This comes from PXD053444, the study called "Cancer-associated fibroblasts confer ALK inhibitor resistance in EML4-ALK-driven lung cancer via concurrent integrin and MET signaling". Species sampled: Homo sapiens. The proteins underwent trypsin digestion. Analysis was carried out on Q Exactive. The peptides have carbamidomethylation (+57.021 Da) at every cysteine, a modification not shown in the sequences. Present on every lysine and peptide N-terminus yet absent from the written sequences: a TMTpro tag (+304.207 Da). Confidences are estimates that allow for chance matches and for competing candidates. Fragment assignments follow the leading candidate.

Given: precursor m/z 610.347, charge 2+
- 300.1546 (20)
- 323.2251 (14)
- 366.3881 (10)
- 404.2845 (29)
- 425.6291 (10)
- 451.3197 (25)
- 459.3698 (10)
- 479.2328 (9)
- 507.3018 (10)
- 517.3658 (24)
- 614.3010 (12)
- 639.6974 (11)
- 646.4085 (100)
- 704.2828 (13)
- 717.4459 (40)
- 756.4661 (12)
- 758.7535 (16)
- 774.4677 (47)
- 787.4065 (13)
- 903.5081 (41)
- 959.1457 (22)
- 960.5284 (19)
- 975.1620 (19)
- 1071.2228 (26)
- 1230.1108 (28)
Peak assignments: 300.1546 [y3-17] | 404.2845 [b1] | 517.3658 [b2] | 646.4085 [b3] | 717.4459 [b4] | 774.4677 [b5] | 903.5081 [b6] | 960.5284 [b7]
Candidates: {"VLEAGEGQL": 0.99}
Modifications: only the fixed ones
Molecular formula: C47[13C]7H91N11[15N]2O18
Theoretical neutral mass: 1218.6781 Da
Matched intensity: 55%
Bonds covered: 7 of 8
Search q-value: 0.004
Species: Homo sapiens
Observed mass: 1218.679 Da
Order taken from the database: Q8-L9